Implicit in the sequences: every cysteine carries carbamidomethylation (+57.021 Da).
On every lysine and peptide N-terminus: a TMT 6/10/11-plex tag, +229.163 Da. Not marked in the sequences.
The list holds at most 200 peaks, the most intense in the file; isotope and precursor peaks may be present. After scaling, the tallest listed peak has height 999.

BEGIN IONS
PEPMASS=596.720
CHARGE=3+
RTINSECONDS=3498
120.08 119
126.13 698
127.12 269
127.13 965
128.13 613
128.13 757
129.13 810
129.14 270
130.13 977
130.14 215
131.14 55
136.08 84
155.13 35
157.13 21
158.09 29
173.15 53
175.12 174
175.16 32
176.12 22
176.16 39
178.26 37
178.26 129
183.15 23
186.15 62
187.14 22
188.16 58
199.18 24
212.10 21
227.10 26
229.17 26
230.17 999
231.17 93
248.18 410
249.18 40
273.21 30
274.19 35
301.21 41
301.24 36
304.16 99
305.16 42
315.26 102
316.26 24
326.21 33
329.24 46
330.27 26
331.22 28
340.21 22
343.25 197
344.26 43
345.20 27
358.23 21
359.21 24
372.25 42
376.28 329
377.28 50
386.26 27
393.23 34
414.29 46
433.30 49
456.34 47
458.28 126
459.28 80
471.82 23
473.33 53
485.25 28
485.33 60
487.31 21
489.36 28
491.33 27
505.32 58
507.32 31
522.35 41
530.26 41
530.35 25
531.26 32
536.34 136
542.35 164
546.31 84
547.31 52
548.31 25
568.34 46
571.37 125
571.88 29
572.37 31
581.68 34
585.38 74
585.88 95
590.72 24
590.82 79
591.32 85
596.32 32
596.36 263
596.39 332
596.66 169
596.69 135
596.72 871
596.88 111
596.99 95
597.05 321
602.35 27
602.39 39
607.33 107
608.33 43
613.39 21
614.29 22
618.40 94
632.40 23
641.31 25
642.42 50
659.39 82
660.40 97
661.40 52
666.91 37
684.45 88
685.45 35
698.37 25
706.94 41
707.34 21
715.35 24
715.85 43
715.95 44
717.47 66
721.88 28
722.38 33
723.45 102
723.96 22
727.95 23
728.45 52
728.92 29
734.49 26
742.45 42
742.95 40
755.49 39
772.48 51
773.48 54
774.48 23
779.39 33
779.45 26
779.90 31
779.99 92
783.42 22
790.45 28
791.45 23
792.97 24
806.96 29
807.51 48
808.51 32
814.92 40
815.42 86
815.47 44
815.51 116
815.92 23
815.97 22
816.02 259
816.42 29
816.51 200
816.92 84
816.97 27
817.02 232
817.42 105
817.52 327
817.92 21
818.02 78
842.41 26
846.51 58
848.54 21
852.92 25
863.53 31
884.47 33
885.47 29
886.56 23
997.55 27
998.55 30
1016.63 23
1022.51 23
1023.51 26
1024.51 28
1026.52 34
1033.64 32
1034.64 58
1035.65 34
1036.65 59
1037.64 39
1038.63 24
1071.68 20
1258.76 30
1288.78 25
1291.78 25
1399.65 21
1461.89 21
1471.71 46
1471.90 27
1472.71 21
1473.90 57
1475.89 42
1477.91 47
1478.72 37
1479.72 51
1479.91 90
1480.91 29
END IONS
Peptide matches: {"LLEKEVLEK": 0.99}
Calculated mass: 1787.1377 Da
Intensity explained: 51%
Backbone bonds with an ion: 8 of 8
Observed mass: 1787.138 Da
Residues whose order the peaks leave open: none
Fragment assignments:
reporter: 126.13
reporter: 127.12
reporter: 127.13
reporter: 128.13
reporter: 128.13
reporter: 129.13
reporter: 129.14
reporter: 130.13
reporter: 130.14
reporter: 131.14
intact tag: 230.17
intact tag isotope: 231.17
a1: 315.26
a1 isotope: 316.26
b1: 343.25
b1 isotope: 344.26
y1: 376.28
y1 isotope: 377.28
b2: 456.34
b4^2: 471.82
y2-H2O: 487.31
y2: 505.32
b5^2: 536.34
b3: 585.38
b6^2: 585.88
precursor-H2O^3: 590.72
precursor^3: 596.72
precursor^3 isotope: 597.05
y6^2: 602.39
y3: 618.40
b7^2: 642.42
y7^2: 666.91
b8^2: 706.94
y4: 717.47
y8^2: 723.45
y8^2 isotope: 723.96
y5: 846.51
b5: 1071.68

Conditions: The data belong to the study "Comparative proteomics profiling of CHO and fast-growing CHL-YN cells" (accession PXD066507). The sample comes from Cricetulus griseus. Sample conditions: tmt channels: CHO-K1-IgG cells, CHL-YN-IgG cells, lung tissue (triplicates); fraction: 12. Proteolytic enzyme: trypsin. Instrument: Orbitrap Fusion Lumos (fragmentation by HCD).